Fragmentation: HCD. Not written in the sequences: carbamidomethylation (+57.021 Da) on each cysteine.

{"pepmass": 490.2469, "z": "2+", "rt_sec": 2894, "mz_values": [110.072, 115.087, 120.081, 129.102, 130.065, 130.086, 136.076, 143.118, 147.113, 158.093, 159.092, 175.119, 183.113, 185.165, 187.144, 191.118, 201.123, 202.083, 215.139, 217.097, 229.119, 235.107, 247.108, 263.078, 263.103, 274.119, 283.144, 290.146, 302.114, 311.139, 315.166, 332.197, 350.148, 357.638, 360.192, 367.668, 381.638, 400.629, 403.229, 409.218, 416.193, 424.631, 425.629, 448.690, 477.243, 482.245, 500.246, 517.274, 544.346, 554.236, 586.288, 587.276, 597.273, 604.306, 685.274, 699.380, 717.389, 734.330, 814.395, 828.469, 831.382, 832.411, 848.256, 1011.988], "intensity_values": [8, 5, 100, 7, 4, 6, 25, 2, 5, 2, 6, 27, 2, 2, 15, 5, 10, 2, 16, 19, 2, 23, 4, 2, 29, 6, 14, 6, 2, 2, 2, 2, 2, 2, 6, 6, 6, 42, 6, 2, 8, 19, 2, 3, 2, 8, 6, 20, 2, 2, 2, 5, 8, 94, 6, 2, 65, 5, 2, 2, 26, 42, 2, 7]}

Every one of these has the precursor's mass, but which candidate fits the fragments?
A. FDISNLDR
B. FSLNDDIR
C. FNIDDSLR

Answer A: FDISNLDR.

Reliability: confident, 99%
Assignments: 175.119 (y1); 290.146 (y2); 403.229 (y3); 517.274 (y4); 604.306 (y5); 717.389 (y6); 832.411 (y7); 263.103 (b2); 158.093 (y1-NH3); 500.246 (y4-NH3); 587.276 (y5-NH3); 699.380 (y6-H2O); 235.107 (a2); 183.113 (internal IS-H2O); 201.123 (internal IS); 202.083 (internal SN); 229.119 (internal DI); 315.166 (internal ISN); 120.081 (Imm-F)